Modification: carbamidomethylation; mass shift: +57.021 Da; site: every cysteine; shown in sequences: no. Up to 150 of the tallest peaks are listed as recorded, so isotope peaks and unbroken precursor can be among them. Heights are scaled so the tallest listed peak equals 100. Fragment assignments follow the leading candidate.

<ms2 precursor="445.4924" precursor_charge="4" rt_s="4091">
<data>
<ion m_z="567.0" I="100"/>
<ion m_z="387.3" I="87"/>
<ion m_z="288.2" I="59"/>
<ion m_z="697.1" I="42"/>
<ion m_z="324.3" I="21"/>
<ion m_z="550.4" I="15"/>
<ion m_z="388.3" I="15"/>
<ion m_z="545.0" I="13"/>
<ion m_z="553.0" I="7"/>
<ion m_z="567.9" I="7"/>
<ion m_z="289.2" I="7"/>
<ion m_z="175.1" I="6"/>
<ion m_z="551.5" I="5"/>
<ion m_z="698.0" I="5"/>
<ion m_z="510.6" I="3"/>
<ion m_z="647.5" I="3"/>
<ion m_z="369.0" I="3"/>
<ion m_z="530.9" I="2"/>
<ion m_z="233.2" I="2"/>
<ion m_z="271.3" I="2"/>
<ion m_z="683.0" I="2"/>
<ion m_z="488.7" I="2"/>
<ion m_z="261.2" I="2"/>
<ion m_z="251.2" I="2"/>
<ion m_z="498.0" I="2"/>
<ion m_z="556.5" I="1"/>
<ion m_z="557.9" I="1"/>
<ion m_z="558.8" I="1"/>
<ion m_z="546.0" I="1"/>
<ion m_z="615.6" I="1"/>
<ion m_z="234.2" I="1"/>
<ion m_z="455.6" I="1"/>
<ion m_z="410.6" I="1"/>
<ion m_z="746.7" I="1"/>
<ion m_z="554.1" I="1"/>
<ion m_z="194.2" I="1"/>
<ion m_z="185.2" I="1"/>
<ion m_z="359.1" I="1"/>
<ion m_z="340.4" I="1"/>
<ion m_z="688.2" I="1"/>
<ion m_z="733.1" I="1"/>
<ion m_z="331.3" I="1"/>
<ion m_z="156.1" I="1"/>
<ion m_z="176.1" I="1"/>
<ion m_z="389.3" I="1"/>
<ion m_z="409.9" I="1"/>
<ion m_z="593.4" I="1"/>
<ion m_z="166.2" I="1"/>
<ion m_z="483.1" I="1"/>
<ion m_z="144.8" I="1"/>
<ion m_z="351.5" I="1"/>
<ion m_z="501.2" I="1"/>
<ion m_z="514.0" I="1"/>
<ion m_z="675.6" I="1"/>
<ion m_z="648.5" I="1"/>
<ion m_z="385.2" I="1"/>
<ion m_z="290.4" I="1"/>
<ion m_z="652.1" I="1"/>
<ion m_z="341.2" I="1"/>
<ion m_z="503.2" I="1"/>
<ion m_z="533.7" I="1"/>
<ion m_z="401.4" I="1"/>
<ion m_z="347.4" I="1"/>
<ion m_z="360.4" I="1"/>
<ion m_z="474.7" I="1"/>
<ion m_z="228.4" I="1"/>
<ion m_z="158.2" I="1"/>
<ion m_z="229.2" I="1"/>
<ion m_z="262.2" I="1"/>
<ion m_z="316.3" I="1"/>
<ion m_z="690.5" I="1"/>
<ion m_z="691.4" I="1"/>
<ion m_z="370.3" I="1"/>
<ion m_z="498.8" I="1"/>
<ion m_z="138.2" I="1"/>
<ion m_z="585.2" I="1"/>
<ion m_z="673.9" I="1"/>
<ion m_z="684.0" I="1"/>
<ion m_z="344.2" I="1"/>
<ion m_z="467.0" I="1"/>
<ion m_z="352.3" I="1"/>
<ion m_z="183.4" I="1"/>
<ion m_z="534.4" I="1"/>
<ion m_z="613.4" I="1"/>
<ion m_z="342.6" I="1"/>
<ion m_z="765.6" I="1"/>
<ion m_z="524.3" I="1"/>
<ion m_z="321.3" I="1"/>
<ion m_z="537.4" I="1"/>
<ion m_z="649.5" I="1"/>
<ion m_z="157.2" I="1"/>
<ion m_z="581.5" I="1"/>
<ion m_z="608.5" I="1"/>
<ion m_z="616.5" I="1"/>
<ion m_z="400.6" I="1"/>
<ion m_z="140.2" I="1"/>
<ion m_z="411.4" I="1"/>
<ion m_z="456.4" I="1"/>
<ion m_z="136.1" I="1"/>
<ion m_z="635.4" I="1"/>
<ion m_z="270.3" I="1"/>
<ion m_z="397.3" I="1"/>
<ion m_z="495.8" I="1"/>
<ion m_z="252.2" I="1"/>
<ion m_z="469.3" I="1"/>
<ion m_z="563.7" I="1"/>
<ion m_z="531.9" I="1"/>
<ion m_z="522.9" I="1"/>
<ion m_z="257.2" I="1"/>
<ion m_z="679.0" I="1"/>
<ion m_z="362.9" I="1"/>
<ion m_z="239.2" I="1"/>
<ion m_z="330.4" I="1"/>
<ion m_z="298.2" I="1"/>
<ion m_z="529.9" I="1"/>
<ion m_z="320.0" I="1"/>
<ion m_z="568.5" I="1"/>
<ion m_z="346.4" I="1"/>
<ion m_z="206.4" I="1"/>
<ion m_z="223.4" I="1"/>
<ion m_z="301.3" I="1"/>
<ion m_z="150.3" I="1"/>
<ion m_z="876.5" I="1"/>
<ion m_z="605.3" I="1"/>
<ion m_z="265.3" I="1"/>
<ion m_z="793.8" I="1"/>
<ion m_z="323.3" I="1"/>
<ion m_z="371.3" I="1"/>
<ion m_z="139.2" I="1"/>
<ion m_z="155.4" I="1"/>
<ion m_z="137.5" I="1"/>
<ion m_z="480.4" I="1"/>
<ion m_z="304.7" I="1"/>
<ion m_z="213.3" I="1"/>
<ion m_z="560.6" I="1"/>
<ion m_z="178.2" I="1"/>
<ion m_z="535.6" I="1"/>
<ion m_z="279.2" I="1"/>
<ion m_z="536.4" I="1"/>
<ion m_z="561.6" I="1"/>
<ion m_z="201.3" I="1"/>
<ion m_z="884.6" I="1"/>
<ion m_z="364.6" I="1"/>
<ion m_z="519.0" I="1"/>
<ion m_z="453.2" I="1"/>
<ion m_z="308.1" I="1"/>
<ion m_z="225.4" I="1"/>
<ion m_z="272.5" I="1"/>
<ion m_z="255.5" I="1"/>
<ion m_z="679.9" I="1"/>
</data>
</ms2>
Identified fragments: no assignments
Ranking: no confident match

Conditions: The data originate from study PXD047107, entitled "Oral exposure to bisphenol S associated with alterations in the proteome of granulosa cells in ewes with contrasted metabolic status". Sample source (organism): Ovis aries. Sample details: strain: Ile-de-France; material: granulosa cells from preovulatory follicles; fraction: gel band 1. Digestion protease: trypsin. Instrument = LTQ Orbitrap Velos. Low-resolution MS/MS; allow 0.5 m/z on fragment masses.